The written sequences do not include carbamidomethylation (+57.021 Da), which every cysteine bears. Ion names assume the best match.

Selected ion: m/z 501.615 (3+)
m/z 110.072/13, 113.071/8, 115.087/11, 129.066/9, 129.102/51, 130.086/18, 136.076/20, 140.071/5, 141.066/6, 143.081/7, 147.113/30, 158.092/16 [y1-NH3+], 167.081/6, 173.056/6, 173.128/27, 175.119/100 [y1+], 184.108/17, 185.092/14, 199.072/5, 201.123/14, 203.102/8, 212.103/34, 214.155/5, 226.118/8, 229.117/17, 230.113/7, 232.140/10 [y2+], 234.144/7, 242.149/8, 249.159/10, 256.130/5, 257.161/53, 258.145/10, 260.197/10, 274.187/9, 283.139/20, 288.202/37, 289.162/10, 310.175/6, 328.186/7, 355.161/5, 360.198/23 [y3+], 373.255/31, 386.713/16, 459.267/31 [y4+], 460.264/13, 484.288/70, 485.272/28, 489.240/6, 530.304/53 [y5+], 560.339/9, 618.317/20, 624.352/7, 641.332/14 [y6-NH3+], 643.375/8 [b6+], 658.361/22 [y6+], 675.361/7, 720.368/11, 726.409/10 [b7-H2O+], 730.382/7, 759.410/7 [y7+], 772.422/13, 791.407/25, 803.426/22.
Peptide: KIQTTATTQAVQGR (0.99)
Modified residues: none | Calculated mass: 1501.8213 Da | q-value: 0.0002 | Stretches of unproven order: K1-A6

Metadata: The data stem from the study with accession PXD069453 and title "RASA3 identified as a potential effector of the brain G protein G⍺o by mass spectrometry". Source organism: Mus musculus. Experimental condition: material: whole brain lysate immunoprecipitate; treatment: anti-Gαo IP, GDP; dose: 100 µM nucleotide; extract: gel plug in-gel tryptic digest. enzyme=trypsin. These spectra were measured on Q Exactive Plus.